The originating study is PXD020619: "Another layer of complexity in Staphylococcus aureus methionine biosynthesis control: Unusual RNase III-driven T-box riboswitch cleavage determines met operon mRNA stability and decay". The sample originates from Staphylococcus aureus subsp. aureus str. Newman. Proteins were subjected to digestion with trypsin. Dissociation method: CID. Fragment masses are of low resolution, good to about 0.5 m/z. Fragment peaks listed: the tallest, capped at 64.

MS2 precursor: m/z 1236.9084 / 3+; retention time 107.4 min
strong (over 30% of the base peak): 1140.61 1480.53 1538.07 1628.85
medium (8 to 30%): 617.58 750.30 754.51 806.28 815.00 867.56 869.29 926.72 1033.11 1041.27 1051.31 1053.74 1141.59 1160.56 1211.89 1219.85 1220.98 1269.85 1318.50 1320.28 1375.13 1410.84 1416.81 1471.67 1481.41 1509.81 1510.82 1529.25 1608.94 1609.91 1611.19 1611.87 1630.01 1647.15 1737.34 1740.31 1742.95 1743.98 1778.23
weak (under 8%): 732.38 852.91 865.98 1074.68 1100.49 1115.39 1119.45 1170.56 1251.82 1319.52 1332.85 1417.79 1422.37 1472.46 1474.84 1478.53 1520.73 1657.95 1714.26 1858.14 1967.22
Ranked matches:
1. TEGEAFDPNIHQAVVQDDNPDFESGEITQELQK[+8.0142] [99%]
Molecular formula: C152[13C]6H238N40[15N]2O61 | Calculated mass: 3707.6955 Da | Matched intensity: 73% | Bonds covered: 21 of 32 | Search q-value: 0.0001 | From protein: Protein GrpE (grpE, A6QHC4) | Taxon: Staphylococcus aureus
Ions assigned: 732.38 b7-H2O | 750.30 b7 | 754.51 y6 | 815.00 y14^2 | 867.56 y7 | 869.29 b16^2 | 926.72 b17^2 | 1041.27 b19^2 | 1051.31 y18^2 | 1053.74 y9 | 1100.49 y19^2 | 1140.61 y10 | 1141.59 y10 13C | 1160.56 y31^3 | 1251.82 y11-H2O | 1269.85 y11 | 1318.50 y23^2 | 1375.13 y24^2 | 1410.84 b13 | 1416.81 y12 | 1417.79 y12 13C | 1478.53 b27^2 | 1480.53 y26^2 | 1509.81 b14 | 1510.82 b14 13C | 1538.07 y27^2 | 1608.94 b15 | 1609.91 b15 13C | 1611.19 y28^2 | 1628.85 y14 | 1630.01 y14 13C | 1647.15 y29^2 | 1742.95 y15 | 1743.98 y15 13C | 1778.23 b32^2 | 1858.14 y16